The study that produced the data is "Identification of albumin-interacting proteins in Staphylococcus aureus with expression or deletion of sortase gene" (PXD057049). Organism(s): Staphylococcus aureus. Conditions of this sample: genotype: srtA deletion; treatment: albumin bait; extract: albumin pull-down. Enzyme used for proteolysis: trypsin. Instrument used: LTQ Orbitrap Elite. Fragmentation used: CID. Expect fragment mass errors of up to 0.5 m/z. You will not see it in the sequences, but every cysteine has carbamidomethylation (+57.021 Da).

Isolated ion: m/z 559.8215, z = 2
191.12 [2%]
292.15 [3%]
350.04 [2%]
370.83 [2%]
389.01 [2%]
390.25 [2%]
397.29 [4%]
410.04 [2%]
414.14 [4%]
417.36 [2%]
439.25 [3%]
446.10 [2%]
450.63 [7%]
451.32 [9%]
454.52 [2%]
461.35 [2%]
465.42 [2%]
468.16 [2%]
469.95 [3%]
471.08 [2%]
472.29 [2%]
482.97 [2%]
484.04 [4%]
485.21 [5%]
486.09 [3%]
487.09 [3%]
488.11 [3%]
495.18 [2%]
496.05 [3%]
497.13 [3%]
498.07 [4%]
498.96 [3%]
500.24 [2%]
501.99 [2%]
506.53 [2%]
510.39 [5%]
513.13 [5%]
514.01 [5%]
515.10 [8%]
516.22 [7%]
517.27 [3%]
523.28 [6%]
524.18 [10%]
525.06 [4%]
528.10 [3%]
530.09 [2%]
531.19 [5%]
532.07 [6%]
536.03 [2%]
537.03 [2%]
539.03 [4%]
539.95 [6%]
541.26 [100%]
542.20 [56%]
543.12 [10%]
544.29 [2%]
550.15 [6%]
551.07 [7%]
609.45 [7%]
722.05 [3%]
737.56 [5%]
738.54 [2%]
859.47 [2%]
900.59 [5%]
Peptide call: AFYQVLHLK (90%)
Theoretical neutral mass: 1117.6284 Da; Explained intensity: 7%; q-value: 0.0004; Species: Staphylococcus aureus; Neutral mass: 1117.628 Da; Order not fixed by the main ion series: Q4-L6, L8-K9
Interpreted peaks:
191.12,a2
397.29,y3
524.18,y8++
737.56,y6
738.54,y6 M+1
859.47,b7
900.59,y7